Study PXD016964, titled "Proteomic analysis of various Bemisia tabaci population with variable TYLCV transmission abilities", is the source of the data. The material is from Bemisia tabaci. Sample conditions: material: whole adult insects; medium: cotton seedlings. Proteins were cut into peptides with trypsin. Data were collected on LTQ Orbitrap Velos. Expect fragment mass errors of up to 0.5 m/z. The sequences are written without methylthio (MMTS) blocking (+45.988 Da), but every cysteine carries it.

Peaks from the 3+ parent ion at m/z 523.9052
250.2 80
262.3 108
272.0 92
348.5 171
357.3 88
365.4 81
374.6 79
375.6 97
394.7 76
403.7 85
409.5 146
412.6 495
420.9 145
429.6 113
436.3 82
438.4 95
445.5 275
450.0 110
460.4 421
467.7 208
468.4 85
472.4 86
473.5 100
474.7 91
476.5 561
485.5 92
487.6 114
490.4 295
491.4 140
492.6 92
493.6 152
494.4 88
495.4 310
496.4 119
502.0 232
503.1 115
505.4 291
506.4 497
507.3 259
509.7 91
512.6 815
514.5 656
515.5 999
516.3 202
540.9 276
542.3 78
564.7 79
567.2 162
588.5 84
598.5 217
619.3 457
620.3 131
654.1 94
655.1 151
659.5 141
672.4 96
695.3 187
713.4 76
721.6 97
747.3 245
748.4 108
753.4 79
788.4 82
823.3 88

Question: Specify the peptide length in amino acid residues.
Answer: A total of 12 residues.

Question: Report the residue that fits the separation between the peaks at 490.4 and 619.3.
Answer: That is a gap of 128.9, so it matches glutamate (E) (residue mass 129.0).

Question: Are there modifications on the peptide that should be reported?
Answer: No modification to report.

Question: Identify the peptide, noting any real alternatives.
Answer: HHYEQQQEDISR, 0.99

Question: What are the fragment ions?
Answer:
y_2	262.3
y_6^2+	374.6
b_6^2+	412.6
y_7^2+	438.4
b_7^2+	476.5
y_4	490.4
b_8^2+	540.9
b_4	567.2
b_9^2+	598.5
y_5	619.3
y_5 isotope	620.3
b_10^2+	655.1
b_5	695.3
y_6	747.3
y_6 isotope	748.4
b_6	823.3